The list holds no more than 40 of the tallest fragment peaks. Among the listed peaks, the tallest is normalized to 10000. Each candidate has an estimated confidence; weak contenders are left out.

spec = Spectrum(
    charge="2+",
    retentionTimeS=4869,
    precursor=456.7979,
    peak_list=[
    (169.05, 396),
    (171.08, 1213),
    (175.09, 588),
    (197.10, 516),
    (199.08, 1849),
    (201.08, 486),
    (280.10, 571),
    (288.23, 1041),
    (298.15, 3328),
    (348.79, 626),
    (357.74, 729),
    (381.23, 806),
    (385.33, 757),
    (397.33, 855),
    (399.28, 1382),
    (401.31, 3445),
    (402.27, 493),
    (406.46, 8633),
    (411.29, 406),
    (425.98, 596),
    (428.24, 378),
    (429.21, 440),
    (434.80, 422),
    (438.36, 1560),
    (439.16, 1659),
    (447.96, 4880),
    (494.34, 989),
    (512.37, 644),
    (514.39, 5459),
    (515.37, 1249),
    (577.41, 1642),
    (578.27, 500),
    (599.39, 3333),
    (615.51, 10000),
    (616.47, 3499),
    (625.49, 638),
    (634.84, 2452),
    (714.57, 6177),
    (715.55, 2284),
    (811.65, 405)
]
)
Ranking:
1. TPVTILLR | 0.99
PTMs: none; Calculated mass: 911.5804 Da; Explained intensity: 80%; Backbone bonds with an ion: 7 of 7; Taxon: Thermaerobacillus caldiproteolyticus; Measured neutral mass: 911.581 Da
Fragment ions: a(2) 171.08 | y(1) 175.09 | b(2) 199.08 | b(3)-H2O 280.10 | y(2) 288.23 | b(3) 298.15 | y(6)-H2O++ 348.79 | y(6)++ 357.74 | b(4)-H2O 381.23 | y(7)-H2O++ 397.33 | b(4) 399.28 | y(3) 401.31 | y(3) 13C 402.27 | y(7)++ 406.46 | precursor-H2O++ 447.96 | b(5)-H2O 494.34 | b(5) 512.37 | y(4) 514.39 | y(4) 13C 515.37 | y(5) 615.51 | y(5) 13C 616.47 | b(6) 625.49 | y(6) 714.57 | y(6) 13C 715.55 | y(7) 811.65

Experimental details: The sample was prepared from Thermaerobacillus caldiproteolyticus. The sample: strain: 1A02591; material: culture supernatant (secretome); medium: casein medium (0.3% casein, 0.2% yeast extract, artificial seawater, pH 7.5); time: 12 h growth at 55°C; extract: TCA/acetone precipitated proteins, trypsin digest; genome: JAEILW000000000. Digestion: trypsin. How were the spectra acquired? On LTQ Orbitrap Elite, using CID. Low-resolution MS/MS; allow 0.5 m/z on fragment masses.